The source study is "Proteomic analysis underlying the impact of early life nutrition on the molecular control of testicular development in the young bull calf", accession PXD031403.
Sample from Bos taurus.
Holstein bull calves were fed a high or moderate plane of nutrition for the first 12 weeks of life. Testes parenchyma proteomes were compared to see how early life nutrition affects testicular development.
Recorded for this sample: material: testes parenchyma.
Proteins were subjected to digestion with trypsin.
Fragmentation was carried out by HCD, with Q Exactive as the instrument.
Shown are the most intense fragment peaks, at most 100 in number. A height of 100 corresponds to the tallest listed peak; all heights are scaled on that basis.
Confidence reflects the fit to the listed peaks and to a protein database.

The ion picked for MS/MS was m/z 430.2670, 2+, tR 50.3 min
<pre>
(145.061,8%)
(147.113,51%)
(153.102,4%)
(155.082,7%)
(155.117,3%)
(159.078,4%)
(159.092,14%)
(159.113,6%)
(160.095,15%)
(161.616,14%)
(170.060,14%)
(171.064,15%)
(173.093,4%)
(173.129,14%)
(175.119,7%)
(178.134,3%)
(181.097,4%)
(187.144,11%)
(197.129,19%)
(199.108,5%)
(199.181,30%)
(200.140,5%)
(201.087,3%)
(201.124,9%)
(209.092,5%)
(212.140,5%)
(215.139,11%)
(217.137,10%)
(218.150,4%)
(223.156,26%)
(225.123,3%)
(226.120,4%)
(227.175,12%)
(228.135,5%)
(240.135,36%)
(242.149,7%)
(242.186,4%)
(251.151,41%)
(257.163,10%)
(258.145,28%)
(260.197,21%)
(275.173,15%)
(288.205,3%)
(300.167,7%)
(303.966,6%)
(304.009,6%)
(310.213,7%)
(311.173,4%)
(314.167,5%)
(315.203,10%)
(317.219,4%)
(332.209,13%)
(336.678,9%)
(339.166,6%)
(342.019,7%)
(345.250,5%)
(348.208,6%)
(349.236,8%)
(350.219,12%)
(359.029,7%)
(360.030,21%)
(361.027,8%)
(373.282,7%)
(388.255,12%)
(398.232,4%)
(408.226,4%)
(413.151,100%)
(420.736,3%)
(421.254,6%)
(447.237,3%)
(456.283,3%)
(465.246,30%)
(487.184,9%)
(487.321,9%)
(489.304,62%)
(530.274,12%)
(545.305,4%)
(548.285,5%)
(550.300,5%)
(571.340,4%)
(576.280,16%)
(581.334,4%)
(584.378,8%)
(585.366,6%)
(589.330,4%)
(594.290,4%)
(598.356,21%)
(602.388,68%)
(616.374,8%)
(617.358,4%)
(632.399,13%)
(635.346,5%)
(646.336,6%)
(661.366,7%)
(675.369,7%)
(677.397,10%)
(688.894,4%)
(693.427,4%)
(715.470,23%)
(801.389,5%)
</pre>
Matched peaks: 147.113 -> y1+ +K | 275.173 -> y2+ +Q | 388.255 -> y3+ +L | 489.304 -> y4+ +T | 602.388 -> y5+ +L | 715.470 -> y6+ +L | 145.061 -> b2+ +GS | 258.145 -> b3+ +L | 585.366 -> b6+ +LTL | 257.163 -> y2-H2O+ | 584.378 -> y5-H2O+ | 349.236 -> y6-H2O++ | 240.135 -> b3-H2O+ | 456.283 -> int. LTLQ
Peptide: GSLLTLQK
ID confidence: near certain, 99%
Competing matches: n/a
Chemical formula: C38H70N10O12; Theoretical neutral mass: 858.5175 Da; Precursor mass error: +2.3 ppm; Share of listed intensity explained: 29%; Cleavages seen: 6 of 7; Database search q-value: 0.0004; Protein: Aspartyl/asparaginyl beta-hydroxylase (ASPH, Q28056); Protein positions: 434-441; Organism: Bos taurus; Neutral mass: 858.519 Da; Order taken from the database: G1-S2